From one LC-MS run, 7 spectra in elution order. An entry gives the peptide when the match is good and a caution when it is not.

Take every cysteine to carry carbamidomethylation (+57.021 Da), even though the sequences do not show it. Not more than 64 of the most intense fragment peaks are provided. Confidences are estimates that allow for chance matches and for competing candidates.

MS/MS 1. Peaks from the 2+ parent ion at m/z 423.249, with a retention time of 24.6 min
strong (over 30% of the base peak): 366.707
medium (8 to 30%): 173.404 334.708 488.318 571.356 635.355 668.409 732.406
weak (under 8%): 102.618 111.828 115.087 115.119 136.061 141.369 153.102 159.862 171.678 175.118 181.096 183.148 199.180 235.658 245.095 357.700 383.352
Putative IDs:
* IPM[+15.9949]SLIR [0.98]
PTMs: oxidation on M3; Monoisotopic mass: 844.4841 Da; Bonds covered: 4 of 6; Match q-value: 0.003; From protein: Fumarate hydratase class II (fumC, A0A0D8FX52)
Identified fragments:
- y1, 175.118
- y4, 488.318
- y5, 635.355
- y6, 732.406
- y6 2+, 366.707
- y4-H2O 2+, 235.658
- y5-CH4SO, 571.356
- y6-CH4SO, 668.409
- y6-CH4SO 2+, 334.708
- y6-H2O 2+, 357.700
- a2, 183.148
- int PM[+15.9949], 245.095

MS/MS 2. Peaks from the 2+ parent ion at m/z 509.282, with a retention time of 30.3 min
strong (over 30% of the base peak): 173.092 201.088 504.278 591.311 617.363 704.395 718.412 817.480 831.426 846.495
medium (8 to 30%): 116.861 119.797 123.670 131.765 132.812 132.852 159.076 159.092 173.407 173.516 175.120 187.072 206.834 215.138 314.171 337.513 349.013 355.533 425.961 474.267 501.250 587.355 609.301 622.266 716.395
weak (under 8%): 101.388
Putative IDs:
* AEILDLTSR [0.99]
PTMs: none; Monoisotopic mass: 1016.5502 Da; Bonds covered: 4 of 8; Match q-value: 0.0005; From protein: Redox sensor histidine kinase response regulator DevS (devS, A0A0D8FXT4)
Identified fragments:
- y1, 175.120
- y5, 591.311
- y6, 704.395
- y7, 817.480
- b2, 201.088
- b3, 314.171
- a2, 173.092

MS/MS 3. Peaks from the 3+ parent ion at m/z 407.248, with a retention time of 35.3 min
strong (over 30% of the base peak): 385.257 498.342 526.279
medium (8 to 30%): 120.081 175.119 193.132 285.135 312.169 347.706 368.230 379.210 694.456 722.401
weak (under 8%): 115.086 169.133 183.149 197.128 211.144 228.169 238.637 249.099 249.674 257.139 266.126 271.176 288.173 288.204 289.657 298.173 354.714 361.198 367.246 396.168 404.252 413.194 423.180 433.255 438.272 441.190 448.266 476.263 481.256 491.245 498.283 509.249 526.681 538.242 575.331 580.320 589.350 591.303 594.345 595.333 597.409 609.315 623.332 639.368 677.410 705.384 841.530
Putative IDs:
* LQHFPVLPLR [0.99]
PTMs: none; Monoisotopic mass: 1218.7237 Da; Bonds covered: 7 of 9; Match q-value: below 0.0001; From protein: Baseplate J-like protein (FEAC_09190, A0A0D8FY67)
Identified fragments:
- y1, 175.119
- y2, 288.204
- y3, 385.257
- y3 2+, 193.132
- y4, 498.342
- y4 2+, 249.674
- y5, 597.409
- y6, 694.456
- y7, 841.530
- b3, 379.210
- b4, 526.279
- b5, 623.332
- b5 2+, 312.169
- b6, 722.401
- y2-NH3, 271.176
- y3-H2O, 367.246
- y3-NH3, 368.230
- b3-H2O, 361.198
- b4-NH3, 509.249
- a4, 498.283
- a5, 595.333
- int PV-CO, 169.133
- int LP-CO, 183.149
- int PV, 197.128
- int LP, 211.144
- int HF-CO, 257.139
- int QH, 266.126
- int HF, 285.135
- int QHF, 413.194
- int HFPV, 481.256
- Imm-F, 120.081

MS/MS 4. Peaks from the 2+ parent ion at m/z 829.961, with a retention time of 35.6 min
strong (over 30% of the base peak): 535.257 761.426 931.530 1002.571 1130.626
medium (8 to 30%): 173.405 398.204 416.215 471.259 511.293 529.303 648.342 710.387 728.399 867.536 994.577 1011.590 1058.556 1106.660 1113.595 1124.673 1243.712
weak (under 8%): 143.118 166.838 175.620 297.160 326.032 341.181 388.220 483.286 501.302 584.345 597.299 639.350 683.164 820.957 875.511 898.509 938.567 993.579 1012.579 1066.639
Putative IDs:
* GISGTIQAGILLPM[+15.9949]SGK [0.90]
PTMs: oxidation on M14; Monoisotopic mass: 1657.9073 Da; Bonds covered: 7 of 16; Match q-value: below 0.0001; From protein: Leucine-binding protein domain-containing protein (FEAC_21700, A0A0D8FSZ8)
Identified fragments:
- y5, 535.257
- y6, 648.342
- y7, 761.426
- y9, 931.530
- y10, 1002.571
- y11, 1130.626
- y12, 1243.712
- b5, 416.215
- b6, 529.303
- b8, 728.399
- b10, 898.509
- b11, 1011.590
- b12, 1124.673
- y5-CH4SO, 471.259
- y6-CH4SO, 584.345
- y9-CH4SO, 867.536
- y10-CH4SO, 938.567
- y11-NH3, 1113.595
- b4-H2O, 297.160
- b5-H2O, 398.204
- b6-H2O, 511.293
- b7-H2O, 639.350
- b8-H2O, 710.387
- b11-H2O, 993.579
- b12-H2O, 1106.660
- a2, 143.118
- a5, 388.220
- a6, 501.302
- precursor-H2O 2+, 820.957

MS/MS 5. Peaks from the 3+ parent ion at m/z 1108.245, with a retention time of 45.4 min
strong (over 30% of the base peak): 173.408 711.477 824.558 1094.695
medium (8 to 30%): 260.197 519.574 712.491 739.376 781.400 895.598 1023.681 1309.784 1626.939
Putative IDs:
* AMTTFSSQQVLM[+15.9949]QAGVGM[+15.9949]LSQAQALPQLILK [0.30]
* AM[+15.9949]TTFSSQQVLMQAGVGM[+15.9949]LSQAQALPQLILK [0.25]
Identified fragments (best match):
- y2, 260.197
- y6, 711.477
- y7, 824.558
- y8, 895.598
- y10, 1094.695
- y12, 1309.784
- y15, 1626.939

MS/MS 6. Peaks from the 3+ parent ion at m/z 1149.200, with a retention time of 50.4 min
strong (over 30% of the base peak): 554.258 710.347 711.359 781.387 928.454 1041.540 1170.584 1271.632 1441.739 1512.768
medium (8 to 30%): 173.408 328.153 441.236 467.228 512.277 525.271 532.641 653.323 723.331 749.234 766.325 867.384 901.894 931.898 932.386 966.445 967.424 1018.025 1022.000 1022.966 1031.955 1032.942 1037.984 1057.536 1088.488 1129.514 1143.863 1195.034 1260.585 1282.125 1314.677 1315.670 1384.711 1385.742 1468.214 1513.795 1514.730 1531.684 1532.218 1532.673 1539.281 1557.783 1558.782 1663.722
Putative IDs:
* AMGASWNYSHPSEIMAEAAGLTEIFAGVSYER [0.99]
PTMs: none; Monoisotopic mass: 3444.5755 Da; Bonds covered: 16 of 31; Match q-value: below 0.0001; From protein: Putative formate dehydrogenase (FEAC_13830, A0A0D8FUU6)
Identified fragments:
- y3, 467.228
- y4, 554.258
- y5, 653.323
- y6, 710.347
- y7, 781.387
- y8, 928.454
- y9, 1041.540
- y10, 1170.584
- y11, 1271.632
- y12, 1384.711
- y13, 1441.739
- y14, 1512.768
- y27 2+, 1514.730
- b14, 1531.684
- b14 2+, 766.325
- b16 2+, 867.384
- b17 2+, 931.898
- b18 2+, 967.424
- b22-H2O 2+, 1129.514

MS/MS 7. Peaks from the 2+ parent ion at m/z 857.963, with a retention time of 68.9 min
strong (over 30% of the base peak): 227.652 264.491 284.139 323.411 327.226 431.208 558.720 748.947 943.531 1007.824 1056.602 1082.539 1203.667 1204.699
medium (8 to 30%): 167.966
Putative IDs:
* IDPWFLAEIDQIVR [0.60]
Identified fragments:
- y8, 943.531
- y9, 1056.602
- y10, 1203.667
- int PWF, 431.208

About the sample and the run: The specimen is from Ferrimicrobium acidiphilum DSM 19497. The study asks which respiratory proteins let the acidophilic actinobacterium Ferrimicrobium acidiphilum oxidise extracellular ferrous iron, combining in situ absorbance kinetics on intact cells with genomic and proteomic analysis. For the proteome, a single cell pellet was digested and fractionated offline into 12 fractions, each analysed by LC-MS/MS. Experimental condition: strain: DSM 19497; material: cells. Proteins were digested with trypsin. How were the spectra acquired? On Orbitrap Fusion, using HCD.